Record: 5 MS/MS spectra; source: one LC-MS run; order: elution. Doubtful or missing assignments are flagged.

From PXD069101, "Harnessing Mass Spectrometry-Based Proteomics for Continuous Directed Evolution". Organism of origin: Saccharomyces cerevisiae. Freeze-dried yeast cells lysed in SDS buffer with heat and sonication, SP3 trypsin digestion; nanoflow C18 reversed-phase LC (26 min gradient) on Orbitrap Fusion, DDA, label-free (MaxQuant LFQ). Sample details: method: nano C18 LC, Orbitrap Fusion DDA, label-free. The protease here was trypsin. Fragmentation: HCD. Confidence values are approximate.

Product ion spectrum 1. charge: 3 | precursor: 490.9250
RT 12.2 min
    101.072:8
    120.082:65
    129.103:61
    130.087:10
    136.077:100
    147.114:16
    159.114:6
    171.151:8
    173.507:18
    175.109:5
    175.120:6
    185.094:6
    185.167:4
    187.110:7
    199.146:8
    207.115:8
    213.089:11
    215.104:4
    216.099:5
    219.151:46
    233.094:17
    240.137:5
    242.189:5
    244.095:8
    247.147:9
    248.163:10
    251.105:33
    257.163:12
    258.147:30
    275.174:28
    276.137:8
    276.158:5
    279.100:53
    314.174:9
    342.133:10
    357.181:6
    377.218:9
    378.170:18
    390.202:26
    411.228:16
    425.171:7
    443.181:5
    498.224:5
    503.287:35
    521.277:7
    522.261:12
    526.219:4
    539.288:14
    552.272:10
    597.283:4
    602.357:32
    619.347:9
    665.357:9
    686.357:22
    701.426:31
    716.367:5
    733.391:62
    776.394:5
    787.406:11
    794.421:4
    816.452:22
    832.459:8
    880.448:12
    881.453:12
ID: IKPDETTFQYTK
Estimated confidence: near certain
Modifications: none
Elemental formula: C67H103N15O22
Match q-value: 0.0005
Taxon: Saccharomyces cerevisiae
Cleavage: one end was not made by the enzyme
Annotation:
101.072,immonium Q
120.082,immonium F
129.103,y1-H2O
130.087,y1-NH3
136.077,immonium Y
147.114,y1
242.189,b2
248.163,y2
342.133,int(PDE)
411.228,y3
443.181,int(PDET)
521.277,y4-H2O
522.261,y4-NH3
539.288,y4
686.357,y5
787.406,y6

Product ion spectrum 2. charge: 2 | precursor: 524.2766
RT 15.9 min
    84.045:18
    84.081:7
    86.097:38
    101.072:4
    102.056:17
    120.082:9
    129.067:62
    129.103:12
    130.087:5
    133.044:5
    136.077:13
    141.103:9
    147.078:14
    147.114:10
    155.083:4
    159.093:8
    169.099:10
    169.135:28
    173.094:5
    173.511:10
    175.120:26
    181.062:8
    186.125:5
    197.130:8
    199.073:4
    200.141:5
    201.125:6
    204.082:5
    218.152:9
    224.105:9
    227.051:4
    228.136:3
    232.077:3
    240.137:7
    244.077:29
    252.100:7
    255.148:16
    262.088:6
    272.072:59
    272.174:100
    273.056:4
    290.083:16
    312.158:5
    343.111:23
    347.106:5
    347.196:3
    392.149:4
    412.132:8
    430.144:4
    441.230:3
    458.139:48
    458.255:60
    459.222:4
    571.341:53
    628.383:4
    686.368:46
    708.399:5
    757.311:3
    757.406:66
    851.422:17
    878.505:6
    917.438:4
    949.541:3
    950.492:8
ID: PVDEFLEAK
Estimated confidence: very likely
Modifications: none
Elemental formula: C48H74N10O16
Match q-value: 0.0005
Taxon: Saccharomyces cerevisiae
Annotation:
84.045,immonium E-H2O
84.081,immonium K-NH3
86.097,immonium L/I
102.056,immonium E
120.082,immonium F
129.103,y1-H2O
130.087,y1-NH3
147.114,y1
169.135,a2
197.130,b2
200.141,y2-H2O
201.125,y2-NH3
218.152,y2
312.158,b3
347.196,y3
851.422,y7
950.492,y8

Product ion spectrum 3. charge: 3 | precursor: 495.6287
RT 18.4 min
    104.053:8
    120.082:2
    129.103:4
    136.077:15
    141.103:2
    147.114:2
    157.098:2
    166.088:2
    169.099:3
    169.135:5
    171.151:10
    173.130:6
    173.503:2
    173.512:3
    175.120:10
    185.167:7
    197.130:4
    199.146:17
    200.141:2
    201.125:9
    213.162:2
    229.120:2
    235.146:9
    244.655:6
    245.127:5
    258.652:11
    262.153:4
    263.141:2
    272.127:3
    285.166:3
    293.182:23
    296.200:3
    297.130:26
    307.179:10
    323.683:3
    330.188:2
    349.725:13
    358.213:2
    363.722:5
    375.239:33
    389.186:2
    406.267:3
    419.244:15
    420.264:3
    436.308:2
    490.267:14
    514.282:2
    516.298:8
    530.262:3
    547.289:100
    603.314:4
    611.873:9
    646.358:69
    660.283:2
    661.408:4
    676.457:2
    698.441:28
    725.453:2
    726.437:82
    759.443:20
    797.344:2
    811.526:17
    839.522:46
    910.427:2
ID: YVRPPIIVGDLSR
Estimated confidence: near certain
Modifications: none
Elemental formula: C68H113N19O18
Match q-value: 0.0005
Taxon: Saccharomyces cerevisiae
Annotation:
129.103,int(VG-CO)
136.077,immonium Y
157.098,int(VG)
173.130,int(LS-CO)
175.120,y1
185.167,int(IV-CO)
201.125,int(LS)
213.162,int(IV)
229.120,int(DL)
235.146,a2
258.652,b4++
262.153,y2
263.141,b2
272.127,int(VGD)
307.179,b5++
323.683,y6++
358.213,y3-NH3
363.722,b6++
375.239,y3
419.244,b3
420.264,b7++
490.267,y4
516.298,b4
530.262,y5-NH3
547.289,y5
611.873,y11++
646.358,y6
661.408,y12++
698.441,a6
726.437,b6
759.443,y7
811.526,a7
839.522,b7

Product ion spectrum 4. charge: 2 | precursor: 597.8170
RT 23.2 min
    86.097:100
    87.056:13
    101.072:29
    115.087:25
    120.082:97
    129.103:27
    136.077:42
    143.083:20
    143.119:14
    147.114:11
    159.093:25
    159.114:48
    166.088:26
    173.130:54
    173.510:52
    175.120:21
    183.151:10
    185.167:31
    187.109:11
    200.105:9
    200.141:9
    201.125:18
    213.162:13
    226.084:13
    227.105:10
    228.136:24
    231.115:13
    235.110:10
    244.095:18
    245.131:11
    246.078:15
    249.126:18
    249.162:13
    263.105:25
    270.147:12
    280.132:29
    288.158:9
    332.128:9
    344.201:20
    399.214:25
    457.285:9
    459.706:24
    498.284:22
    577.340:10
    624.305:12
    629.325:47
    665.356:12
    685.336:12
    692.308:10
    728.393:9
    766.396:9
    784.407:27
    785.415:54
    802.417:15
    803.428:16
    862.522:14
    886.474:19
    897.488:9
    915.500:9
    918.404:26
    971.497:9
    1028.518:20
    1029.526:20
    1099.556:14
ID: ENSKPFVLNF
Estimated confidence: likely
Annotation:
86.097,immonium L/I
87.056,immonium N
120.082,immonium F
166.088,y1
226.084,b2-H2O
244.095,b2
263.105,y2-NH3
280.132,y2
344.201,int(PFV)
457.285,int(PFVL)
685.336,b6-H2O
784.407,b7-H2O
802.417,b7
897.488,b8-H2O
915.500,b8

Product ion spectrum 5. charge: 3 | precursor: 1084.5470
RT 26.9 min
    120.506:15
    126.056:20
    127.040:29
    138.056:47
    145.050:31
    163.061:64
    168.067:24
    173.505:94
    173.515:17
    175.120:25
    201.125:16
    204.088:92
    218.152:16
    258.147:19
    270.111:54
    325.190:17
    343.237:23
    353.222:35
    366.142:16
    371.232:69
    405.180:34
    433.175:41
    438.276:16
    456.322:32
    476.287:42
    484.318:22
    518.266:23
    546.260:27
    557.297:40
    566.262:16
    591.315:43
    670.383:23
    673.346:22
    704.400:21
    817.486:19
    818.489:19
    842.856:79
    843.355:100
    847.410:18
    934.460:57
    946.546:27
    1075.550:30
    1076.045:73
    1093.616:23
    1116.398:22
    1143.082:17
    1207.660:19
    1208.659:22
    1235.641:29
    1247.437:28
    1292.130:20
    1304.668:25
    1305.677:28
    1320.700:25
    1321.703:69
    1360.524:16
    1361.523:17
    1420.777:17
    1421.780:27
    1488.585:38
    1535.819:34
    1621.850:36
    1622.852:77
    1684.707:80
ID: TVENLIPADPANPNSAETLIQEPGQVWHPN
Estimated confidence: toss-up
Annotation:
201.125,b2
557.297,b5
670.383,b6
934.460,y8
1235.641,b12